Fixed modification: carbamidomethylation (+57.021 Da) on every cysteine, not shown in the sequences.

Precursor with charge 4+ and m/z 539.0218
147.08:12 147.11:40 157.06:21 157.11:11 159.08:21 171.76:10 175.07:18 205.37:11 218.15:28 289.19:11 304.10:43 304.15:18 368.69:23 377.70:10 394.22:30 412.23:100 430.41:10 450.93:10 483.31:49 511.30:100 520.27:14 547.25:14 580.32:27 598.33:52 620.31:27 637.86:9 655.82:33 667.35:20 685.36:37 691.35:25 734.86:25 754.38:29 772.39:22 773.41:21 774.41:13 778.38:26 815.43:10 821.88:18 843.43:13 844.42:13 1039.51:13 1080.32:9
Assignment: RPASVSSSAAAEHEQREAAAK (confident)
Modified residues: none; Molecular formula: C87H145N31O33; Intensity explained: 77%; Cleavages seen: 12 of 20; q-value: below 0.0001; Source protein: Interferon regulatory factor 2 binding protein 2 (IRF2BP2, G3MXD0); Location: 238-258; Species: Bos taurus; Precursor neutral mass: 2152.058 Da
Fragment annotation: 147.11 is y1, 218.15 is y2, 289.19 is y3, 773.41 is y7, 1039.51 is y9, 520.27 is y9(2+), 620.31 is y11(2+), 655.82 is y12(2+), 691.35 is y13(2+), 734.86 is y14(2+), 778.38 is y15(2+), 821.88 is y16(2+), 412.23 is b4, 511.30 is b5, 598.33 is b6, 685.36 is b7, 772.39 is b8, 843.43 is b9, 394.22 is b4-H2O, 580.32 is b6-H2O, 667.35 is b7-H2O, 754.38 is b8-H2O, 377.70 is b8-H2O(2+), 815.43 is a9, 147.08 is internal SS-CO, 157.06 is internal SS-H2O, 159.08 is internal AS, 175.07 is internal SS

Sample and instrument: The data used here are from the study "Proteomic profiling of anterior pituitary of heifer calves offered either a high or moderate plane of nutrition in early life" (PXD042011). Biological source: Bos taurus. Recorded for this sample: material: anterior pituitary; time: 21 weeks of age. Digestion: trypsin. The peptide ions were fragmented by HCD; the mass spectrometer was Q Exactive HF.